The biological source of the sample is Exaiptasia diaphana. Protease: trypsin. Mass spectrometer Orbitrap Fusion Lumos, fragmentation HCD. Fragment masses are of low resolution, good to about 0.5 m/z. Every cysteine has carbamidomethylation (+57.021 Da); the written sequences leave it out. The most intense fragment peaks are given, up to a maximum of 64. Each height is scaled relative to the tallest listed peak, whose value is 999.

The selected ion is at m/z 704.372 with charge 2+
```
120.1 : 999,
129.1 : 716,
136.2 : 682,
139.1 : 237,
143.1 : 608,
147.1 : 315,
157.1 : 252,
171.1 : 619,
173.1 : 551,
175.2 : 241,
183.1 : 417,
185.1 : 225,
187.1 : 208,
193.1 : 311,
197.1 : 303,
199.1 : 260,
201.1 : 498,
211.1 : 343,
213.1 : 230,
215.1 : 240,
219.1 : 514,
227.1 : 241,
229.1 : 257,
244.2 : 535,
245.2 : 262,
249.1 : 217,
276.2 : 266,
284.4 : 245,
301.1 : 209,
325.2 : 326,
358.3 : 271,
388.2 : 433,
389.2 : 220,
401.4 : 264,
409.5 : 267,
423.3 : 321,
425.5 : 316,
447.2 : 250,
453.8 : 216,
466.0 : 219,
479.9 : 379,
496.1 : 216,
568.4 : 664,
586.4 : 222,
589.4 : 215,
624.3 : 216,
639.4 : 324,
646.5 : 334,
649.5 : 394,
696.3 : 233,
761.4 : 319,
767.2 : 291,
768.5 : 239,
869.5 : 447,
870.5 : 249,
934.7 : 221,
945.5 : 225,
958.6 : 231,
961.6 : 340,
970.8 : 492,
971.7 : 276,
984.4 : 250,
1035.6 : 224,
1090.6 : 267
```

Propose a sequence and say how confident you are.
- FAVETVDIGDLTK (99%)

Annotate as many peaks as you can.
mz,ion
129.1,y1-H2O
219.1,b2
201.1,b2-H2O
961.6,y9
646.5,y6
761.4,y7
147.1,y1
1090.6,y10
447.2,b4

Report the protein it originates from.
PLAT domain-containing protein (A0A913XSV4), residues 1102 to 1114 (not unique: other genes encoding it, 1).

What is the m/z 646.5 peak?
At m/z 646.5: y6, corresponding to the last 6 residues (IGDLTK), charge 1+.

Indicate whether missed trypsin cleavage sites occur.
None.

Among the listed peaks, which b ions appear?
b2 and b4.